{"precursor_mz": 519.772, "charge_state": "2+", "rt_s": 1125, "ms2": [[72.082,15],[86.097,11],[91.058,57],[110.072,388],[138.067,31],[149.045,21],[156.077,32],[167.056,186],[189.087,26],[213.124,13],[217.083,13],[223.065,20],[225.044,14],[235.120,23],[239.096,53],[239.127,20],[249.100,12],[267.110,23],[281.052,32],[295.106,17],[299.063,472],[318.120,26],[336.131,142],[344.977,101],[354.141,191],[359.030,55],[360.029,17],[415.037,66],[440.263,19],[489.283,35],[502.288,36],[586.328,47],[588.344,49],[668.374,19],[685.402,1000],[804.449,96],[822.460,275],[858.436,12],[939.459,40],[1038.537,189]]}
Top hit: SEHPVSRQV, 99%
Modified residues: none
Molecular formula: C43H71N15O15
Matched intensity: 65%
Bond coverage: 4 of 8
Species: Homo sapiens
Assigned peaks: 72.082 = immonium V | 110.072 = immonium H | 189.087 = a2 | 217.083 = b2 | 235.120 = int. HP | 249.100 = int. EH-H2O | 267.110 = int. EH | 336.131 = b3-H2O | 354.141 = b3 | 440.263 = int. PVSR | 489.283 = y4 | 588.344 = y5 | 668.374 = y6-NH3 | 685.402 = y6 | 804.449 = y7-H2O | 822.460 = y7 | 1038.537 = precursor

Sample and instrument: Sample species: Homo sapiens. Conditions of this sample: extract: MHC class I immunoprecipitated peptides. No protease was used to prepare these peptides. Acquisition was done on orbitrap.